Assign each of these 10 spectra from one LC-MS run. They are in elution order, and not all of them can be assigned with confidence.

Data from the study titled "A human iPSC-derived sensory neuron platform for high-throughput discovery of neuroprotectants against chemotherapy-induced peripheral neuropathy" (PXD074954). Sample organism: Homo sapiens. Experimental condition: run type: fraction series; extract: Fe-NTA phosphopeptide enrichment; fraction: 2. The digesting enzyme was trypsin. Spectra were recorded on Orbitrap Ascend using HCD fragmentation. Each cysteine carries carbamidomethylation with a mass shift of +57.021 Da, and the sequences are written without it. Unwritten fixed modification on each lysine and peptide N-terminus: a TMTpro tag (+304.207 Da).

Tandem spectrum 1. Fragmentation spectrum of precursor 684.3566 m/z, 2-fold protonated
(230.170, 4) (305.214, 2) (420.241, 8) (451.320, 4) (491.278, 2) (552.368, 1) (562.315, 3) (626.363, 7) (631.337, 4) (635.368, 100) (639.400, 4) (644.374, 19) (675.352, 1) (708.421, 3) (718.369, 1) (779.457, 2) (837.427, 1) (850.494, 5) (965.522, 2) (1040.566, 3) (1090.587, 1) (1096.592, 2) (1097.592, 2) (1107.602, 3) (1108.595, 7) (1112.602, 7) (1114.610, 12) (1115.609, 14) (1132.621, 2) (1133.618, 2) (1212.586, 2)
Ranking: {"DAAS[+79.9663]STK": "98%"}
Assignments: y1 451.320 | y2 552.368 | y3 639.400 | b1 420.241 | b2 491.278 | b3 562.315 | y4-H3PO4 708.421 | y5-H3PO4 779.457 | y6-H3PO4 850.494 | b4-H3PO4 631.337 | b5-H3PO4 718.369 | precursor-H3PO4++ 635.368 | precursor-H2O++ 675.352 | tag ion 305.214

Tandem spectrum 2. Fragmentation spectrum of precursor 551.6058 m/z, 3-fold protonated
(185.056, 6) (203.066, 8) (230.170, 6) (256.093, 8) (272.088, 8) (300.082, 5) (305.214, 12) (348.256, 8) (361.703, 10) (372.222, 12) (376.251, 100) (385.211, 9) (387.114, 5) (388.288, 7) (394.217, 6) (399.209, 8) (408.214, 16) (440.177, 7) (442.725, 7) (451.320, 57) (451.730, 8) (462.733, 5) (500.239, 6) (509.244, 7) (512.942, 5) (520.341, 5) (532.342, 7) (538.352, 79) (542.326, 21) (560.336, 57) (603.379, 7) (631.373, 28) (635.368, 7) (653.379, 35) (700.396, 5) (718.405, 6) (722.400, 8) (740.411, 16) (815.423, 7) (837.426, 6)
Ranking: {"APSAS[+79.9663]DSDSK": "95%"}
Assignments: y1 451.320 | y2 538.352 | y3 653.379 | y4 740.411 | b1 376.251 | b3 560.336 | b4 631.373 | y2-H2O 520.341 | y3-H2O 635.368 | y4-H2O 722.400 | y4-H2O++ 361.703 | y5-H2O 837.426 | y6-H3PO4++ 462.733 | b3-H2O 542.326 | b5-H3PO4 700.396 | b6-H3PO4 815.423 | a1 348.256 | a3 532.342 | a4 603.379 | internal DS-H2O 185.056 | internal DS 203.066 | tag ion 305.214

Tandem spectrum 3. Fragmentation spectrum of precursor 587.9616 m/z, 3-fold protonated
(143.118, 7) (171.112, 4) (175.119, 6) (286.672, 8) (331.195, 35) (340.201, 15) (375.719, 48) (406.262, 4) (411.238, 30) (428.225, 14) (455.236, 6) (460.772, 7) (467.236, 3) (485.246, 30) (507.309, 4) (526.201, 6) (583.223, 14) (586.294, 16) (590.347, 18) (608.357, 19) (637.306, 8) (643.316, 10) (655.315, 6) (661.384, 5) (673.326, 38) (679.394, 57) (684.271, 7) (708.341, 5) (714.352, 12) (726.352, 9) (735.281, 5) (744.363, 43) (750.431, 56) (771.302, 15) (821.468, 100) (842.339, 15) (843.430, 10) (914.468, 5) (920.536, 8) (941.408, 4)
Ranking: {"TTTAAAVASTGPSS[+79.9663]R": "65%", "TTTAAAVASTGPS[+79.9663]SR": "35%"}
Positional isomers that this scan does not fully resolve.
Assignments under the best match: y1 175.119 | y4 526.201 | y5 583.223 | y6 684.271 | y7 771.302 | y8 842.339 | y9 941.408 | b1 406.262 | b2 507.309 | b3 608.357 | b4 679.394 | b5 750.431 | b6 821.468 | b7 920.536 | y4-H3PO4 428.225 | y5-H3PO4 485.246 | y6-H3PO4 586.294 | y7-H3PO4 673.326 | y8-H3PO4 744.363 | y9-H3PO4 843.430 | y10-H3PO4 914.468 | b3-H2O 590.347 | b4-H2O 661.384 | internal AV-CO 143.118 | internal AV 171.112

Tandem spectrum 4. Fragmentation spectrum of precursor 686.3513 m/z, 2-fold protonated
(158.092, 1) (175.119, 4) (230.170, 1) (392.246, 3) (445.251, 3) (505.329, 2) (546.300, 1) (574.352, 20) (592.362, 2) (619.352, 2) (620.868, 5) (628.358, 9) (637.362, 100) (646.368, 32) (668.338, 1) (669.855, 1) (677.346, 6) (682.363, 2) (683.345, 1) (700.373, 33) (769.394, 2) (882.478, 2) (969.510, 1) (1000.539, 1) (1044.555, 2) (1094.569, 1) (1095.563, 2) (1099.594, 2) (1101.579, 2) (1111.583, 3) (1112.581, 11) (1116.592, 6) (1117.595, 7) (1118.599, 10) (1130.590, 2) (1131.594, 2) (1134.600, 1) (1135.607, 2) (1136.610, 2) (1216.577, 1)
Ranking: {"SLS[+79.9663]PGTGGGVR": "99%"}
Assignments: y1 175.119 | y5 445.251 | y6 546.300 | y8 700.373 | b1 392.246 | b2 505.329 | y1-NH3 158.092 | y8-H2O 682.363 | y8-NH3 683.345 | y10-H3PO4 882.478 | b3-H3PO4 574.352 | b9-H3PO4 1000.539 | precursor-H3PO4++ 637.362 | precursor-H2O++ 677.346

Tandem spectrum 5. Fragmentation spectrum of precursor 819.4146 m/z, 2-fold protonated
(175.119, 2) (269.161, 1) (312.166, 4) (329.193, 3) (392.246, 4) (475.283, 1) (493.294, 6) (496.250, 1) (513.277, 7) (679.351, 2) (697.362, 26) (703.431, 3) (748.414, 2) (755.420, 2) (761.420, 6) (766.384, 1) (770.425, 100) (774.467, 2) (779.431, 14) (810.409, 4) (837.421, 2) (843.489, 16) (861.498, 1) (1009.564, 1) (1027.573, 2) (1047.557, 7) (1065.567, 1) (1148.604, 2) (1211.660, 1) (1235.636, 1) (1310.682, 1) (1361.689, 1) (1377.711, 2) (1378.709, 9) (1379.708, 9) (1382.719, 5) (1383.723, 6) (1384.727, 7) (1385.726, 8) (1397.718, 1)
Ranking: {"STPLAS[+79.9663]PSPSPGR": "85%", "STPLASPS[+79.9663]PSPGR": "15%"}
Positional isomers that this scan does not fully resolve.
Assignments under the best match: y1 175.119 | y3 329.193 | y5 513.277 | y7 697.362 | b1 392.246 | b2 493.294 | b4 703.431 | b5 774.467 | y3-NH3 312.166 | y5-NH3 496.250 | y7-H2O 679.351 | y8-H3PO4 766.384 | y9-H3PO4 837.421 | y11-H3PO4 1047.557 | y12-H3PO4 1148.604 | b2-H2O 475.283 | b6-H3PO4 843.489 | b8-H3PO4 1027.573 | b10-H3PO4 1211.660 | precursor-H3PO4++ 770.425 | precursor-H2O++ 810.409

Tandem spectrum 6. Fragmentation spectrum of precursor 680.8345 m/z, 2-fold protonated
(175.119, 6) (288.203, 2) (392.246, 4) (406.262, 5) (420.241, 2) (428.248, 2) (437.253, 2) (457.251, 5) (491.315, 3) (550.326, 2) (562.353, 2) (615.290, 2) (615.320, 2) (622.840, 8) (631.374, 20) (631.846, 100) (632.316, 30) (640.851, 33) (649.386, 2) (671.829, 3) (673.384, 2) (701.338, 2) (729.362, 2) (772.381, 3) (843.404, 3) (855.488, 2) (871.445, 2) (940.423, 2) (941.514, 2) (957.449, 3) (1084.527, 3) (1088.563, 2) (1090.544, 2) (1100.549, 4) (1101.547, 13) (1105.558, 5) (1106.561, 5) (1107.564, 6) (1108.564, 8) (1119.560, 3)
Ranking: {"SVAS[+79.9663]PSCLR": "99%"}
Assignments: y1 175.119 | y2 288.203 | y5 632.316 | b1 392.246 | b2 491.315 | b3 562.353 | y5-NH3 615.290 | y6-H3PO4 701.338 | y7-H3PO4 772.381 | y8-H3PO4 871.445 | b4-H3PO4 631.374 | b8-H3PO4 1088.563 | precursor-H3PO4++ 631.846 | precursor-H2O++ 671.829

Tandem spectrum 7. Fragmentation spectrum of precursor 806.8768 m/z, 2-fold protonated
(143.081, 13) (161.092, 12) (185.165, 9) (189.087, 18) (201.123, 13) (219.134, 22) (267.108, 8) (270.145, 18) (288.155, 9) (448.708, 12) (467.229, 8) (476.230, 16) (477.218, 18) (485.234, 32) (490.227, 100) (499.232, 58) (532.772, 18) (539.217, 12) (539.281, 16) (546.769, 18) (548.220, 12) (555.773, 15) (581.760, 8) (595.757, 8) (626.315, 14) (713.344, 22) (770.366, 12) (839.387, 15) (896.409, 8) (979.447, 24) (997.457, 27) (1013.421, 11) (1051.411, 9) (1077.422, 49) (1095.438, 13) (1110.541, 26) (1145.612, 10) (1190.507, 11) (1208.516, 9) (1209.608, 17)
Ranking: {"SM[+15.9949]SSGS[+79.9663]GTLVSTV": "99%"}
Assignments: y2 219.134 | b2 539.281 | b3 626.315 | b4 713.344 | b5 770.366 | b8 1095.438 | b9 1208.516 | y2-H2O 201.123 | y3-H2O 288.155 | b6-H3PO4 839.387 | b7-H3PO4 896.409 | b8-H3PO4 997.457 | b8-H2O 1077.422 | b9-H3PO4 1110.541 | b9-H2O 1190.507 | b10-H3PO4 1209.608

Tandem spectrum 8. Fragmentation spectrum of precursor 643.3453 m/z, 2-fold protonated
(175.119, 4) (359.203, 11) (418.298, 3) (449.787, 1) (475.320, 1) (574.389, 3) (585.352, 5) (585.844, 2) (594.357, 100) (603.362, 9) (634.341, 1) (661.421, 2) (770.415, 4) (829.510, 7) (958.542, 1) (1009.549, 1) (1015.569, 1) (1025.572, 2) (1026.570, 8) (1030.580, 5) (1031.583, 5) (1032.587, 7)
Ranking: {"LGVSVS[+79.9663]PSR": "98%"}
Assignments: y1 175.119 | y3 359.203 | b1 418.298 | b2 475.320 | b3 574.389 | b4 661.421 | y8-H3PO4 770.415 | b6-H3PO4 829.510 | precursor-H3PO4++ 594.357 | precursor-H2O++ 634.341

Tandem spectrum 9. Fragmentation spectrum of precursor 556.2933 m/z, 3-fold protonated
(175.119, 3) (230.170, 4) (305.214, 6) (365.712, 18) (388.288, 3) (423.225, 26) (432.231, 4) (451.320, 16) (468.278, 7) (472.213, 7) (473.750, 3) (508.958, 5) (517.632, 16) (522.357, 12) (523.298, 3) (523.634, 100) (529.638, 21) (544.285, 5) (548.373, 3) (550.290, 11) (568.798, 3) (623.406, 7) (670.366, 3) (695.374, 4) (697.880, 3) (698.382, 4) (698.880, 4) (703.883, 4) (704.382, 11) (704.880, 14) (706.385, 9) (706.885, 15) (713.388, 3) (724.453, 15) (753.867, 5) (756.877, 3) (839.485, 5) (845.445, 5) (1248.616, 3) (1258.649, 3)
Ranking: {"REGT[+79.9663]DTTAK": "99%"}
Assignments: y1 451.320 | y2 522.357 | y3 623.406 | y4 724.453 | y5 839.485 | b5++ 472.213 | b4-H3PO4++ 365.712 | b5-H3PO4 845.445 | b5-H3PO4++ 423.225 | b6-H3PO4++ 473.750 | precursor-H3PO4+++ 523.634 | precursor-H2O+++ 550.290 | tag ion 305.214

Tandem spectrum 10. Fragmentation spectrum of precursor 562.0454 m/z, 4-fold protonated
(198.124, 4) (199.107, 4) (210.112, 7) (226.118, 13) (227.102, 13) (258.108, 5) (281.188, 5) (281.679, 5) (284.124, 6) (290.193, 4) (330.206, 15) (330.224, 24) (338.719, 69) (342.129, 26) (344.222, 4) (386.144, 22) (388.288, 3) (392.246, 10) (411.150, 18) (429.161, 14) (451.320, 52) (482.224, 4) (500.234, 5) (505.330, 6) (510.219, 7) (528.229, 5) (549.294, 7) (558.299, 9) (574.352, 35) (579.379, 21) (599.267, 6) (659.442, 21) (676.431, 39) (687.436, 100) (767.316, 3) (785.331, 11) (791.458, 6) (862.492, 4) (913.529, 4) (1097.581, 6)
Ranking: {"SLS[+79.9663]IPEDSVAADPQK": "99%"}
Assignments: y1 451.320 | y2 579.379 | y2++ 290.193 | y3 676.431 | y3++ 338.719 | y4 791.458 | y5 862.492 | b1 392.246 | b2 505.330 | y2-NH3++ 281.679 | y3-NH3++ 330.206 | b3-H3PO4 574.352 | b4-H3PO4 687.436 | b6-H3PO4 913.529 | internal PQ-CO 198.124 | internal PE-CO 199.107 | internal PQ 226.118 | internal PE 227.102 | internal AAD 258.108 | internal ADP 284.124 | internal PED 342.129 | internal PEDS 429.161 | internal PEDSV 528.229 | internal PEDSVA 599.267